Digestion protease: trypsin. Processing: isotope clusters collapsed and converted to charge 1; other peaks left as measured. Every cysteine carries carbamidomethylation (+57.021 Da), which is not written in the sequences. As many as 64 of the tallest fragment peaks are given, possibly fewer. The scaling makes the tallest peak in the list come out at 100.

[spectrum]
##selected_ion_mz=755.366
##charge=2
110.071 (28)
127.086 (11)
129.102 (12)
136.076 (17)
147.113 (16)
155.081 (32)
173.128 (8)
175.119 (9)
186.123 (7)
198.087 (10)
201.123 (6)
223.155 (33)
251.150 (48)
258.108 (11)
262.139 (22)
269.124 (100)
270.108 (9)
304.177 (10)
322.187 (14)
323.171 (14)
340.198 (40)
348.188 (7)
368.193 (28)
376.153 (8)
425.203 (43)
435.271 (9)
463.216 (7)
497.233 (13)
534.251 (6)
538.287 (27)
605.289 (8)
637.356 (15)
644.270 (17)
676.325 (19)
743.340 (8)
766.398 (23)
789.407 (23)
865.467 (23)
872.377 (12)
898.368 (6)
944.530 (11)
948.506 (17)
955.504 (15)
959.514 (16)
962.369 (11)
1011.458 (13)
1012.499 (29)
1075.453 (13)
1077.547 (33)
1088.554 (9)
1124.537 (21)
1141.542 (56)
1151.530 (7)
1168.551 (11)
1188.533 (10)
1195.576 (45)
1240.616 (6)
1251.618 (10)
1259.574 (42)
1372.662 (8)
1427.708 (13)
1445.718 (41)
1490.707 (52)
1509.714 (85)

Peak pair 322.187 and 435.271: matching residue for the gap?
For a gap of 113.084, the match is leucine or isoleucine (L/I), with residue mass 113.084.

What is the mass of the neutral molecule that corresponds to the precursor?
First m/z − 1.00728, then × 2: 1508.717 Da.

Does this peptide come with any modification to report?
Yes. What should be reported: oxidation on M9.

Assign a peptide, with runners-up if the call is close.
HLAILCDTM[+15.9949]TYR (prob. 99%)

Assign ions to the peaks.
| m/z | ion |
|---|---|
| 1509.714 | parent |
| 251.150 | b2 |
| 1195.576 | y10-64 |
| 1259.574 | y10 |
| 223.155 | a2 |
| 110.071 | imm(H) |
| 1124.537 | y9-64 |
| 136.076 | imm(Y) |
| 322.187 | b3 |
| 1075.453 | y8 |
| 1011.458 | y8-64 |
| 962.369 | y7 |
| 304.177 | b3-18 |
| 1188.533 | y9 |
| 435.271 | b4 |
| 175.119 | y1 |
| 1372.662 | y11 |
| 898.368 | y7-64 |

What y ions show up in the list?
y1, y7, y8, y9, y10 and y11.

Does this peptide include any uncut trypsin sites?
None present.

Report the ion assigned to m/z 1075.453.
m/z 1075.453 corresponds to y8, i.e. the last 8 residues (LCDTMTYR), charge 1+.

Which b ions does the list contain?
b2, b3 and b4.